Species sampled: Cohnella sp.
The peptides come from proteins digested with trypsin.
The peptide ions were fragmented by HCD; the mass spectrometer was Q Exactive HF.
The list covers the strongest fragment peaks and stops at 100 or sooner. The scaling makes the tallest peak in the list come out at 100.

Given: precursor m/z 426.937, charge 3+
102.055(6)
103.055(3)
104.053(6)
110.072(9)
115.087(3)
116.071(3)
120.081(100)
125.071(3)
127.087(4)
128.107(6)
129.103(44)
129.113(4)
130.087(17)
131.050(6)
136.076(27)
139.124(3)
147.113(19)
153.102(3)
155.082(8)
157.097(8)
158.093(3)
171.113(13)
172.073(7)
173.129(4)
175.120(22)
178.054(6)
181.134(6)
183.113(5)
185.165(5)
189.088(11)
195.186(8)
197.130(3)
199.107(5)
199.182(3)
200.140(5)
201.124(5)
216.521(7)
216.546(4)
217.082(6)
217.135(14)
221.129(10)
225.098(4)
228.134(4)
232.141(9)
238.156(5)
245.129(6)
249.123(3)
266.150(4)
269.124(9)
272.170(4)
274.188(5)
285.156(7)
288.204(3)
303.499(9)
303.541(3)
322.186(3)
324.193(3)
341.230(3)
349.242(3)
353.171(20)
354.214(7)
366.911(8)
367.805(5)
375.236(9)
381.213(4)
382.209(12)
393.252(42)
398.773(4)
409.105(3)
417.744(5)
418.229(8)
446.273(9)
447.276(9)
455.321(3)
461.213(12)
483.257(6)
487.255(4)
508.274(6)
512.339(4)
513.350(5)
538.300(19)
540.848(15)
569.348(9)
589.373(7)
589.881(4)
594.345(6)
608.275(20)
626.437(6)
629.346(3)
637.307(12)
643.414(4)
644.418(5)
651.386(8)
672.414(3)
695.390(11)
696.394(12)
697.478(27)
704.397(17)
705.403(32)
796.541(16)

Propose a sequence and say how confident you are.
1. TPGNIVAIRPLK: 99%

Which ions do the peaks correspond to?
y1 at 147.113, y4 at 513.350, y5 at 626.437, y6 at 697.478, y6^2 at 349.242, y7 at 796.541, y7^2 at 398.773, y8^2 at 455.321, y9^2 at 512.339, y10^2 at 540.848, y11^2 at 589.373, y11^3 at 393.252, b2 at 199.107, b5 at 483.257, y1-H2O at 129.103, y1-NH3 at 130.087, a2 at 171.113, a3 at 228.134, imm(R) at 129.113